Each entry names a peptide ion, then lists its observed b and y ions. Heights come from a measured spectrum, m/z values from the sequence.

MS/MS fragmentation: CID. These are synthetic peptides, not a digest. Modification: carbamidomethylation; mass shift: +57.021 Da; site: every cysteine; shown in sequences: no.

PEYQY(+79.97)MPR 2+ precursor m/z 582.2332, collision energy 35
• 175.119 0.01 y1
• 227.103 0.26 b2
• 272.172 0.14 y2
• 387.654 0.02 y5++
• 390.166 0.14 b3
• 403.212 0.13 y3
• 469.186 0.11 y6++
• 518.225 0.12 b4
• 533.707 0.09 y7++
• 646.242 0.42 y4
• 761.254 0.08 b5
• 774.300 0.22 y5
• 892.295 0.12 b6
• 937.364 1.00 y6
• 989.347 0.01 b7
• 1066.406 0.06 y7

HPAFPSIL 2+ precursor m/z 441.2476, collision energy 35
• 132.102 0.13 y1
• 235.119 0.03 b2
• 245.186 0.07 y2
• 319.158 0.01 b6++
• 375.700 0.27 b7++
• 429.271 0.17 y4
• 453.224 0.15 b4
• 637.309 0.17 b6
• 647.376 0.02 y6
• 750.393 1.00 b7

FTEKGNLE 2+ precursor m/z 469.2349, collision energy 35
• 148.060 0.28 y1
• 249.123 0.40 b2
• 261.145 0.17 y2
• 378.166 0.08 b3
• 395.708 0.17 b7++
• 432.209 0.06 y4
• 506.261 0.06 b4
• 560.304 0.11 y5
• 677.325 0.21 b6
• 689.346 0.94 y6
• 790.409 1.00 b7